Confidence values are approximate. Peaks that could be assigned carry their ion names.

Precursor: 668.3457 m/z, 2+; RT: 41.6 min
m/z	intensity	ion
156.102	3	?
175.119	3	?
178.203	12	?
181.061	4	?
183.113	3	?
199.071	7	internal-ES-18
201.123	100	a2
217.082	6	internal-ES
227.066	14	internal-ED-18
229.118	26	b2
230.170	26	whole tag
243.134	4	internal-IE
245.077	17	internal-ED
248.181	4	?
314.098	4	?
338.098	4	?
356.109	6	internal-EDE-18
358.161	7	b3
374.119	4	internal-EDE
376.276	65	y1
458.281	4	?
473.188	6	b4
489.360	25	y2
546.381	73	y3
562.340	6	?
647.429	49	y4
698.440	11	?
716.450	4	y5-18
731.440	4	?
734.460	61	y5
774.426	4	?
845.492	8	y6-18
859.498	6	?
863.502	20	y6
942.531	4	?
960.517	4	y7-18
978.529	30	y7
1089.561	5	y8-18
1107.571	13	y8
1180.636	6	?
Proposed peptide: DIEDESTGLK[+229.1629] (0.99)
Modified residues: a TMT 6/10/11-plex tag on K10 | Error: +0.0 ppm | Bond coverage: 8 of 9 | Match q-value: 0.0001 | Order taken from the database: D1-I2

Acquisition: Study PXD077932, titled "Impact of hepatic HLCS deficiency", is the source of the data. The sample was obtained from Mus musculus. Sample details: run type: fraction series; material: liver; genotype: Hlcs floxed; time: 24 h fasted; tmt mix: eGFP-injected control and iCre-injected Hlcs liver knockout; fraction: 17. Proteins were subjected to digestion with trypsin. Which instrument and fragmentation? Orbitrap Fusion Lumos and HCD.